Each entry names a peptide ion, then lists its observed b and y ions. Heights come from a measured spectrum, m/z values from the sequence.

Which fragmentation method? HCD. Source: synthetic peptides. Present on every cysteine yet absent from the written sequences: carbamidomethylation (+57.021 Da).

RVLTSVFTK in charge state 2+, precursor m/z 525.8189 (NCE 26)
147.113 | 52 = y1; 248.160 | 66 = y2; 328.708 | 6 = b6^2; 369.261 | 4 = b3;
395.229 | 37 = y3; 402.242 | 6 = b7^2; 452.766 | 16 = b8^2; 470.309 | 3 = b4;
557.341 | 14 = b5; 581.329 | 3 = y5; 656.409 | 95 = b6; 682.377 | 5 = y6;
795.461 | 4 = y7; 803.477 | 100 = b7; 894.529 | 7 = y8; 904.525 | 56 = b8

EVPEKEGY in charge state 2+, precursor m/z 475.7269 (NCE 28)
182.081 | 2 = y1; 229.118 | 36 = b2; 361.671 | 100 = y6^2; 496.240 | 7 = y4;
625.283 | 5 = y5; 722.336 | 78 = y6

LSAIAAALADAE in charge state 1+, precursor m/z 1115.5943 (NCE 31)
148.060 | 4 = y1; 219.098 | 5 = y2; 272.160 | 20 = b3; 334.124 | 6 = y3;
385.245 | 14 = b4; 405.162 | 8 = y4; 456.282 | 24 = b5; 518.246 | 5 = y5;
527.319 | 60 = b6; 598.356 | 100 = b7; 711.440 | 21 = b8; 731.357 | 4 = y8;
782.477 | 6 = b9; 897.504 | 6 = b10

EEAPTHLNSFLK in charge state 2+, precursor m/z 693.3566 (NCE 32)
147.113 | 49 = y1; 259.092 | 55 = b2; 260.197 | 29 = y2; 330.130 | 9 = b3;
407.265 | 7 = y3; 429.745 | 40 = y7^2; 480.269 | 19 = y8^2; 490.228 | 3 = b9^2;
494.297 | 11 = y4; 528.230 | 1 = b5; 528.795 | 100 = y9^2; 564.314 | 74 = y10^2;
608.340 | 30 = y5; 628.835 | 6 = y11^2; 665.289 | 8 = b6; 721.424 | 39 = y6;
778.373 | 7 = b7; 858.483 | 39 = y7; 892.416 | 6 = b8; 959.531 | 28 = y8;
979.448 | 10 = b9; 1056.584 | 72 = y9; 1126.516 | 11 = b10; 1127.621 | 17 = y10;
1239.600 | 10 = b11

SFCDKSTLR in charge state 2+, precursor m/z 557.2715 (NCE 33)
175.119 | 23 = y1; 235.108 | 24 = b2; 288.203 | 5 = y2; 302.692 | 3 = y5^2;
360.206 | 2 = y6^2; 389.251 | 10 = y3; 395.138 | 8 = b3; 440.221 | 100 = y7^2;
476.283 | 43 = y4; 510.165 | 4 = b4; 513.755 | 39 = y8^2; 604.378 | 44 = y5;
719.405 | 49 = y6; 725.292 | 2 = b6; 879.435 | 80 = y7; 939.424 | 1 = b8

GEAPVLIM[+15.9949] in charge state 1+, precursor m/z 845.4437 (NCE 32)
166.053 | 98 = y1; 187.071 | 12 = b2; 258.108 | 34 = b3; 279.137 | 83 = y2;
355.161 | 29 = b4; 392.221 | 55 = y3; 454.230 | 43 = b5; 491.290 | 3 = y4;
567.314 | 89 = b6; 588.343 | 100 = y5; 659.380 | 16 = y6; 680.398 | 31 = b7

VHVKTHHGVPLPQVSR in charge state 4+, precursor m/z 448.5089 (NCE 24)
175.119 | 3 = y1; 237.135 | 16 = b2; 262.151 | 12 = y2; 293.669 | 77 = y5^2;
332.523 | 5 = b9^3; 336.203 | 6 = b3; 361.219 | 36 = y3; 364.874 | 40 = b10^3;
402.568 | 2 = b11^3; 448.746 | 15 = b8^2; 489.278 | 33 = y4; 498.280 | 100 = b9^2;
546.807 | 14 = b10^2; 586.331 | 76 = y5; 603.349 | 87 = b11^2; 715.904 | 6 = b13^2;
995.553 | 3 = b9

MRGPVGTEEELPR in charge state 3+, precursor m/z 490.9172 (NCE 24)
173.089 | 3 = b3^2; 175.119 | 9 = y1; 193.132 | 3 = y3^2; 257.653 | 5 = y4^2;
271.149 | 4 = b5^2; 272.172 | 67 = y2; 288.149 | 4 = b2; 299.660 | 2 = b6^2;
322.174 | 5 = y5^2; 350.184 | 17 = b7^2; 385.256 | 45 = y3; 386.695 | 5 = y6^2;
414.705 | 14 = b8^2; 437.219 | 10 = y7^2; 514.298 | 74 = y4; 541.292 | 52 = b5;
543.748 | 9 = b10^2; 592.301 | 3 = y11^2; 598.313 | 41 = b6; 643.341 | 100 = y5;
670.352 | 2 = y12^2; 699.361 | 33 = b7; 772.384 | 40 = y6; 828.403 | 34 = b8;
873.431 | 5 = y7; 930.453 | 7 = y8; 957.446 | 6 = b9; 1086.488 | 7 = b10

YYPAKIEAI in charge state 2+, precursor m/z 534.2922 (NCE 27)
132.102 | 5 = y1; 203.139 | 3 = y2; 327.134 | 18 = b2; 371.229 | 98 = y7^2;
452.761 | 4 = y8^2; 573.361 | 6 = y5; 644.398 | 6 = y6; 741.451 | 100 = y7;
904.514 | 2 = y8; 936.483 | 1 = b8

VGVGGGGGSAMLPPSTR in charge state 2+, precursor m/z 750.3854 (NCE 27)
157.097 | 2 = b2; 175.119 | 2 = y1; 256.166 | 2 = b3; 276.167 | 1 = y2;
313.187 | 3 = b4; 370.208 | 2 = b5; 460.251 | 7 = y4; 537.274 | 2 = y11^2;
557.304 | 100 = y5; 622.806 | 4 = y14^2; 628.305 | 2 = b9; 670.388 | 12 = y6;
672.340 | 4 = y15^2; 699.342 | 3 = b10; 700.851 | 2 = y16^2; 801.429 | 10 = y7;
830.383 | 6 = b11; 872.466 | 8 = y8; 943.467 | 21 = b12; 959.498 | 5 = y9;
1016.519 | 7 = y10; 1040.519 | 1 = b13; 1073.541 | 7 = y11; 1130.562 | 6 = y12;
1187.584 | 6 = y13; 1244.605 | 9 = y14

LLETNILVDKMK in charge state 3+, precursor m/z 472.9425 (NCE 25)
147.113 | 7 = y1; 227.175 | 25 = b2; 278.153 | 2 = y2; 367.217 | 2 = y6^2;
406.248 | 3 = y3; 480.781 | 2 = y8^2; 521.275 | 12 = y4; 531.305 | 20 = y9^2;
571.309 | 12 = b5; 595.826 | 100 = y10^2; 620.344 | 34 = y5; 652.368 | 66 = y11^2;
684.393 | 17 = b6; 733.428 | 37 = y6; 846.512 | 6 = y7; 960.555 | 5 = y8